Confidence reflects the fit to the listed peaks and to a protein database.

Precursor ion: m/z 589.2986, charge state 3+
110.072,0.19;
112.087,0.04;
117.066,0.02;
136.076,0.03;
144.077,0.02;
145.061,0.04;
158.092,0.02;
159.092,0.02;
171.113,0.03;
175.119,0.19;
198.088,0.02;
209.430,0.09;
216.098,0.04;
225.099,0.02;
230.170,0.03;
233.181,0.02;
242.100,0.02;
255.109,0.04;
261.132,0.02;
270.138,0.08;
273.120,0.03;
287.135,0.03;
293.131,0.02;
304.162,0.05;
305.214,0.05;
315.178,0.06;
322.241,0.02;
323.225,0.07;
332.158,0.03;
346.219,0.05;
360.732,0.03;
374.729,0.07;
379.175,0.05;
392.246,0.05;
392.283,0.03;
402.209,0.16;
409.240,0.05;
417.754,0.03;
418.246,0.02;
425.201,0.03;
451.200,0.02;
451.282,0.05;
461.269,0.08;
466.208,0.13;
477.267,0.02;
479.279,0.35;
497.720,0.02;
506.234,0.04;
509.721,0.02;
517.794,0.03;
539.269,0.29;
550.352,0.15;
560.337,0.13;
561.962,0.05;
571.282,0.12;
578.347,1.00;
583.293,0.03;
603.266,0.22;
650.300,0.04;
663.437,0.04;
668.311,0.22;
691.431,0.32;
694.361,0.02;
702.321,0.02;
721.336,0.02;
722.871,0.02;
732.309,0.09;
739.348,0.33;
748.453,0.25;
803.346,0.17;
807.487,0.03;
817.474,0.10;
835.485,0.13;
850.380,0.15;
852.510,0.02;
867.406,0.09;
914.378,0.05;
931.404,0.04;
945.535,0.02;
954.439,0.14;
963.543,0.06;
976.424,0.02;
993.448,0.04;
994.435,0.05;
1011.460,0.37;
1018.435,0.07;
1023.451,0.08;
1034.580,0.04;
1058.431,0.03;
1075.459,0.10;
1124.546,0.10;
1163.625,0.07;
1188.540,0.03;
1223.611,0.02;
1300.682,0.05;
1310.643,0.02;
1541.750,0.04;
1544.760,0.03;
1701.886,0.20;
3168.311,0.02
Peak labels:
110.07: immonium H
112.09: immonium R-NH3
117.07: internal GS-CO
145.06: internal GS
158.09: y1-NH3
171.11: internal IG
175.12: y1
198.09: internal SQ-H2O
216.10: internal SQ
225.10: internal HS
255.11: internal GSQ-H2O
273.12: internal GSQ
287.14: internal SQA
293.13: y5-H2O^2
305.21: intact tag
315.18: y3-CH4SO
379.18: y3
392.25: b1
402.21: y4-CH4SO
451.28: a2
461.27: b2-H2O
466.21: y4
479.28: b2
509.72: y9^2
539.27: y5-CH4SO
550.35: a3
560.34: b3-H2O
578.35: b3
583.29: precursor-H2O^3
603.27: y5
663.44: a4
668.31: y6-CH4SO
691.43: b4
694.36: b11^2
722.87: b12^2
732.31: y6
739.35: y7-CH4SO
748.45: b5
803.35: y7
807.49: a6
817.47: b6-H2O
835.49: b6
867.41: y8-CH4SO
914.38: y8-NH3
931.40: y8
945.54: b7-H2O
954.44: y9-CH4SO
963.54: b7
1011.46: y10-CH4SO
1018.44: y9
1034.58: b8
1058.43: y10-NH3
1075.46: y10
1124.55: y11-CH4SO
1163.63: b9
1188.54: y11
1223.61: y12-CH4SO
1300.68: b10
1310.64: y13-CH4SO
Call: (+304.21)-SSVIGSQAEHSGM(+15.99)R
Reliability: firm
Chemical formula: C65[13C]7H121N21[15N]2O26S
Theoretical neutral mass: 1764.8749 Da
Error: -0.5 ppm
Matched intensity: 78%
From protein: Pleckstrin homology domain-containing family A member 7 isoform X1 (PLEKHA7, A0A9F5N3U3)
Location: 9-22
Organism: Python bivittatus
Observed mass: 1764.874 Da
Residues whose order the peaks leave open: none

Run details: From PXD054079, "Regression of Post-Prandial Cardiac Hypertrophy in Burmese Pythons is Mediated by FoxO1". Derived from Python bivittatus. The sample: material: heart ventricle tissue; mixed: pooled feeding timepoints (TMT multiplex). The digesting enzyme was trypsin. The mass spectrometer was Q Exactive HF-X. The software merged each recognised isotope cluster into one peak at charge 1.